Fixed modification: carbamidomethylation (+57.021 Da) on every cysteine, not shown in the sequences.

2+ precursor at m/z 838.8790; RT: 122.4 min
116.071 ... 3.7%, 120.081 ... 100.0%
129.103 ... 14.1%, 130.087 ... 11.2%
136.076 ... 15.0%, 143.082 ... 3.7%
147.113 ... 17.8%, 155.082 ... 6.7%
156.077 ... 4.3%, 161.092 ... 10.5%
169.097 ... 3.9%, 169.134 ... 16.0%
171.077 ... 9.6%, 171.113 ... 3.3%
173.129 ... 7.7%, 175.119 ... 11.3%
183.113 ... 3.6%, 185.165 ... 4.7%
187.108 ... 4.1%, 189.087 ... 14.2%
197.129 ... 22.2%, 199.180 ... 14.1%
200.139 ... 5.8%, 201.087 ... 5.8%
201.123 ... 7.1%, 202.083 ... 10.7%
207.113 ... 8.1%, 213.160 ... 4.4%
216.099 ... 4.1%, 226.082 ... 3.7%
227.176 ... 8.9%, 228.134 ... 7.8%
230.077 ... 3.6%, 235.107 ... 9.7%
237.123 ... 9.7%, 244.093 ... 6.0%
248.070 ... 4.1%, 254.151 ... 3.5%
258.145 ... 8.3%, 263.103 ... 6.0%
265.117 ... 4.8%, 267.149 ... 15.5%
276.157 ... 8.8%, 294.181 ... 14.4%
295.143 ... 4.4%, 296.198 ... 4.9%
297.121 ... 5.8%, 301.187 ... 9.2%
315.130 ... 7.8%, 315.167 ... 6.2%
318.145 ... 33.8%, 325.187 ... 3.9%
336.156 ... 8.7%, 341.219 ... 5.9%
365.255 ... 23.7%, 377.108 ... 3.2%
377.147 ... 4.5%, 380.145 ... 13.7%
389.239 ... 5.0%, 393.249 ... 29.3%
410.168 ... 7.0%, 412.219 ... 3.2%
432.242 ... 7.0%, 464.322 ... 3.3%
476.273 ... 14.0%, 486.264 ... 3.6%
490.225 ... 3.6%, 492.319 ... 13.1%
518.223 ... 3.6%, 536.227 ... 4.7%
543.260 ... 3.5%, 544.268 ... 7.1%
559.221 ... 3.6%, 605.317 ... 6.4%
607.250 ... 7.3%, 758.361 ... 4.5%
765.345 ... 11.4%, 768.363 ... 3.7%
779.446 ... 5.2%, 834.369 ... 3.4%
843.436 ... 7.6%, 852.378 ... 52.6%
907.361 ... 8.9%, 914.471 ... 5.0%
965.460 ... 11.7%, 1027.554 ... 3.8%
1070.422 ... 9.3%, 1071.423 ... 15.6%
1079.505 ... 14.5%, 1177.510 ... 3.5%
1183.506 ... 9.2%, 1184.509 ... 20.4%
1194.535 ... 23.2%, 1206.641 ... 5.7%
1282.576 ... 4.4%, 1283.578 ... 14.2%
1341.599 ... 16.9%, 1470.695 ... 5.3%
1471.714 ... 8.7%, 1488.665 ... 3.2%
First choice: TSFFDNISCESLEK
Match confidence: very high, 99%
Theoretical neutral mass: 1675.7400 Da
Precursor error: +2.1 ppm
Matched intensity: 42%
Bonds covered: 12 of 13
From protein: Protein LSM14 homolog car-1 (car-1, Q9XW17)
Residues: 233-246
Taxon: Caenorhabditis elegans
Assignments:
120.08	imm. F
852.38	y7
318.15	b3-18
1194.54	y10
147.11	y1
1341.60	y11
1079.51	y9
189.09	b2
129.10	y1-18
476.27	y4
965.46	y8
765.35	y6
130.09	y1-17
161.09	a2
171.08	b2-18
276.16	y2
336.16	b3
258.15	y2-18
410.17	internal FFD
605.32	y5
315.17	internal NIS
389.24	y3
377.15	internal FDN
1177.51	y10-17
834.37	y7-18
1488.67	y12

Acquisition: The study covers Caenorhabditis elegans and Homo sapiens. Enzyme: trypsin. Run on Q Exactive HF, fragmented with HCD.